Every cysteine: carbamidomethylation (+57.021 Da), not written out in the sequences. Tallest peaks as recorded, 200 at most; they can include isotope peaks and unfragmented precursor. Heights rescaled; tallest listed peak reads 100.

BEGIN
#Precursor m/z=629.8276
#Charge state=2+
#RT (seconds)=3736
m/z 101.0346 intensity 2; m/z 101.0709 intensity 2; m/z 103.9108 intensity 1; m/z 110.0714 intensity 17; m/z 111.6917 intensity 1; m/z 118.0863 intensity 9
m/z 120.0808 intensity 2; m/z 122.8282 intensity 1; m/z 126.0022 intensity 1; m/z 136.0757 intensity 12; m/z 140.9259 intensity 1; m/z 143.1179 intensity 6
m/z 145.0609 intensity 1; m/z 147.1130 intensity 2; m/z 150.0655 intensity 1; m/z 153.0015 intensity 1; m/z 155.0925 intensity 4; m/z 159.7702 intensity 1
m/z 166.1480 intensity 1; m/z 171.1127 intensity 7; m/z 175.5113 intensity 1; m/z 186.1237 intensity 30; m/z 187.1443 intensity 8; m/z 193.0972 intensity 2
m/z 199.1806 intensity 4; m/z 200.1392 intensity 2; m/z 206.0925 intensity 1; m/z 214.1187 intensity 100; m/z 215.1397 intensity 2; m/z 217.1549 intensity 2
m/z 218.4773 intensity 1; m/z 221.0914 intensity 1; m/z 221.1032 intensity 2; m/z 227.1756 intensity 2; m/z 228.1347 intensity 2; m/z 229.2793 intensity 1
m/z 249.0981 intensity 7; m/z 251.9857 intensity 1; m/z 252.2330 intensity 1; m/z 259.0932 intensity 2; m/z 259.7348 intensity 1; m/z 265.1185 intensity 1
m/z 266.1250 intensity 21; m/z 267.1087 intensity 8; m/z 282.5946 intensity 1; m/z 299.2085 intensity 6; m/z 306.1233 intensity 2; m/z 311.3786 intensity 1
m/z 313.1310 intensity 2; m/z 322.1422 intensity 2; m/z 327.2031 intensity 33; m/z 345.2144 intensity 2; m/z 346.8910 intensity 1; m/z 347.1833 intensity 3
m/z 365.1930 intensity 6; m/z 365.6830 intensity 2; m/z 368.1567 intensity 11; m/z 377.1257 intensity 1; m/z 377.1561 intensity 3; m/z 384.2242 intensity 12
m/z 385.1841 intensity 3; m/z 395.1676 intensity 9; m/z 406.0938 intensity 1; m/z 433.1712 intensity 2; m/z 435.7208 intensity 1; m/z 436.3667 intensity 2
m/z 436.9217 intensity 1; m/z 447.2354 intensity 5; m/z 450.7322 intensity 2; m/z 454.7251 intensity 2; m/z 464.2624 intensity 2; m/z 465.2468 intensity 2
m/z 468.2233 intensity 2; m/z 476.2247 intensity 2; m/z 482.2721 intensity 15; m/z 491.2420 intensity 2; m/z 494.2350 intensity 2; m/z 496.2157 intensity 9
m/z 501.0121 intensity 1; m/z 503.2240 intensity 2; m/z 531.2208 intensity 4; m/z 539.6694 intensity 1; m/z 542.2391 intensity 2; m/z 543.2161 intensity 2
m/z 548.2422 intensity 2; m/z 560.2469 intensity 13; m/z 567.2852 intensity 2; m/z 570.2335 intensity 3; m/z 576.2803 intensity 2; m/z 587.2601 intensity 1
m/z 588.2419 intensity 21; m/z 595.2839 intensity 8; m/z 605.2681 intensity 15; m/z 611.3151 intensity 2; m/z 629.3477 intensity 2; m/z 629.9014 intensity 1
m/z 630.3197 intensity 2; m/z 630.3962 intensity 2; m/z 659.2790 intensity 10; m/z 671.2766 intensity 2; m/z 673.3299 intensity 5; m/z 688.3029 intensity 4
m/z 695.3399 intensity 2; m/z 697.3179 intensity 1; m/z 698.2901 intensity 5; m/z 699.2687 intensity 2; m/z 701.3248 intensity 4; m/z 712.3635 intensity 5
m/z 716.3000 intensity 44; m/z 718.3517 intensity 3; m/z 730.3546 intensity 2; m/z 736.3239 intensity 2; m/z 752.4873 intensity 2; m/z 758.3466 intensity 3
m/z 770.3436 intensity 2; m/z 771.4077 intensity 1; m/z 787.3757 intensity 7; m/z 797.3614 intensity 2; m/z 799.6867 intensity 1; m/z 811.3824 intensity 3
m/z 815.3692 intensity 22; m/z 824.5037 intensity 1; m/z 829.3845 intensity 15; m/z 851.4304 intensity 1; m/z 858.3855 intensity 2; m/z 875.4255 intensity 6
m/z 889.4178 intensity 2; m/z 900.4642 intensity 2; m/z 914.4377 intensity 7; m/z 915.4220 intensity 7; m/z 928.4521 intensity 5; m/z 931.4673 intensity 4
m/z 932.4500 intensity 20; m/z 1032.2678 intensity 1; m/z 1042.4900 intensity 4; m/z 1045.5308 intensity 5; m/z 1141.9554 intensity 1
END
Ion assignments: 118.0863 -> y1; 217.1549 -> y2; 345.2144 -> y3; 482.2721 -> y4; 611.3151 -> y5; 712.3635 -> y6; 875.4255 -> y7; 932.4500 -> y8; 1045.5308 -> y9; 101.0346 -> b1; 214.1187 -> b2; 327.2031 -> b3; 384.2242 -> b4; 914.4377 -> b8; 1042.4900 -> b9; 464.2624 -> y4-H2O; 465.2468 -> y4-NH3; 695.3399 -> y6-NH3; 915.4220 -> y8-NH3; 186.1237 -> a2; 299.2085 -> a3; 143.1179 -> int(LG-CO); 171.1127 -> int(LG); 193.0972 -> int(GY-CO); 199.1806 -> int(IL-CO); 200.1392 -> int(QV-CO); 221.0914 -> int(GY); 227.1756 -> int(IL); 228.1347 -> int(QV); 249.0981 -> int(EH-H2O); 265.1185 -> int(YT); 266.1250 -> int(HQ); 267.1087 -> int(EH); 322.1422 -> int(GYT); 365.1930 -> int(HQV); 368.1567 -> int(TEH); 377.1561 -> int(EHQ-H2O); 395.1676 -> int(EHQ); 494.2350 -> int(EHQV); 496.2157 -> int(TEHQ); 531.2208 -> int(YTEH); 101.0709 -> imm(Q); 110.0714 -> imm(H); 136.0757 -> imm(Y)
Peptide call: (carb)-GILGYTEHQVV (prob. 99%)
Mods: carbamylation on the N-terminus | Molecular formula: C56H87N15O18 | Calculated mass: 1257.6354 Da | Precursor mass error: +4.2 ppm | Explained intensity: 56% | Cleavages seen: 10 of 10 | Protein's organism: Homo sapiens | Stretches of unproven order: none

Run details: Sample species: Homo sapiens. Sample details: clinical group: histologically normal; time: adult; material: kidney; extract: basic reversed-phase peptide fractionation; method: basic reversed-phase fractionation, LTQ Orbitrap Velos; fraction: 10. Fragmentation by HCD.